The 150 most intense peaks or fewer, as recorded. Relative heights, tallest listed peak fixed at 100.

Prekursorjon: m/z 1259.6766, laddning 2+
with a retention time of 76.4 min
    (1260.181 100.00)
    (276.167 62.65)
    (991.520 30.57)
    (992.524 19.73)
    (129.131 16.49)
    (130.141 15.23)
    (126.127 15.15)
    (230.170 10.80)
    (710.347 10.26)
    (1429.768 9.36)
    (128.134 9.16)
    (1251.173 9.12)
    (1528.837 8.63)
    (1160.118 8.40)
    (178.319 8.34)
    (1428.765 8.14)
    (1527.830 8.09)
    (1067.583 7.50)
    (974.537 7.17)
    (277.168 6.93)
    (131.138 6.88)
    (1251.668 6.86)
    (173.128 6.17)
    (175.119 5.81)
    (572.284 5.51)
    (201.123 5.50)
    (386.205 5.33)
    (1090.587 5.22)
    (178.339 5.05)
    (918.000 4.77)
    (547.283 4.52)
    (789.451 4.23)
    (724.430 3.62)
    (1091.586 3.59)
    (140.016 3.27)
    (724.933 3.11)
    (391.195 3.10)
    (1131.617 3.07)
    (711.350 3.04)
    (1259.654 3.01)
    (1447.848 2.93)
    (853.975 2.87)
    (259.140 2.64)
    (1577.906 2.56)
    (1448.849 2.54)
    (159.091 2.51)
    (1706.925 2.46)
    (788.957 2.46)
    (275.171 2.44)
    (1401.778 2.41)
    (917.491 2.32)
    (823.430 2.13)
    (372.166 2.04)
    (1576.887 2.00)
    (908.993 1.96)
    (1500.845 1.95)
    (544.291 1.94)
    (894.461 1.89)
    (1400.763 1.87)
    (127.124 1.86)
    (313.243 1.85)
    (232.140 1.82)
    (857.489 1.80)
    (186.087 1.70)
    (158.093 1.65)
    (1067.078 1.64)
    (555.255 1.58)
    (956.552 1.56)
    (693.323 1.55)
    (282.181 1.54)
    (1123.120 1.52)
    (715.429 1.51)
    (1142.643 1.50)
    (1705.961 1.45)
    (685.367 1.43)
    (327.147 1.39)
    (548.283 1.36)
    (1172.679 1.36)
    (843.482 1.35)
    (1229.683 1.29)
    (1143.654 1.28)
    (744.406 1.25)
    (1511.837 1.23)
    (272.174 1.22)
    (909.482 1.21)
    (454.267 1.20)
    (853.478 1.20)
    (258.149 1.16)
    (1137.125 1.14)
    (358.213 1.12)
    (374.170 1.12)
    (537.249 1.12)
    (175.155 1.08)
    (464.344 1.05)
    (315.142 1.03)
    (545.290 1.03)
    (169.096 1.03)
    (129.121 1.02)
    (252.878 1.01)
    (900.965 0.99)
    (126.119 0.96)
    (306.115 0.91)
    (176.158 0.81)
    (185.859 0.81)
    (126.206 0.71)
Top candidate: SLGQWLQEEK[TMT6plex]VPAIYGVDTR - very high, 99%
Monoisotopic mass: 2517.3430 Da | Mass error: -1.7 ppm | Intensity explained: 65% | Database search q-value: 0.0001 | Source protein: Carbamoyl-phosphate synthase [ammonia], mitochondrial (CPS1, P31327) | Measured neutral mass: 2517.339 Da
Matched peaks: 126.119 [reporter ion]; 126.127 [reporter ion]; 127.124 [reporter ion]; 128.134 [reporter ion]; 129.131 [reporter ion]; 130.141 [reporter ion]; 131.138 [reporter ion]; 158.093 [y1-17]; 159.091 [W immonium]; 169.096 [int PA]; 173.128 [a2]; 175.119 [y1]; 186.087 [int GQ]; 201.123 [b2]; 230.170 [tag ion]; 258.149 [b3]; 259.140 [y2-17]; 276.167 [y2]; 277.168 [y2 13C]; 282.181 [int PAI]; 372.166 [int GQW]; 374.170 [y3-17]; 386.205 [b4]; 391.195 [y3]; 544.291 [a5]; 545.290 [a5 13C]; 547.283 [y5]; 548.283 [y5 13C]; 555.255 [b5-17]; 572.284 [b5]; 685.367 [b6]; 693.323 [y6-17]; 710.347 [y6]; 711.350 [y6 13C]; 715.429 [y11-18^2+]; 724.430 [y11^2+]; 724.933 [y11^2+ 13C]; 744.406 [int QEEK[TMT6plex]]; 788.957 [y12^2+]; 789.451 [y12^2+ 13C]; 823.430 [y7]; 853.478 [y13^2+]; 894.461 [y8]; 908.993 [y14-17^2+]; 917.491 [y14^2+]; 918.000 [y14^2+ 13C]; 991.520 [y9]; 992.524 [y9 13C]; 1067.078 [y16^2+]; 1090.587 [y10]; 1091.586 [y10 13C]; 1251.173 [p-17^2+]; 1251.668 [p-17^2+ 13C]; 1428.765 [b10]; 1429.768 [b10 13C]; 1447.848 [y11]; 1448.849 [y11 13C]; 1527.830 [b11]; 1528.837 [b11 13C]; 1576.887 [y12]

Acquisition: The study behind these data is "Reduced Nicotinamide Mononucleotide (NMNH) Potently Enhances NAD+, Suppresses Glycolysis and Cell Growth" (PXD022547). Material from Homo sapiens was analysed. Sample conditions: material: cultured cells. Peptides were generated by digestion with trypsin. Note that the data were acquired on Orbitrap Fusion Lumos with HCD fragmentation.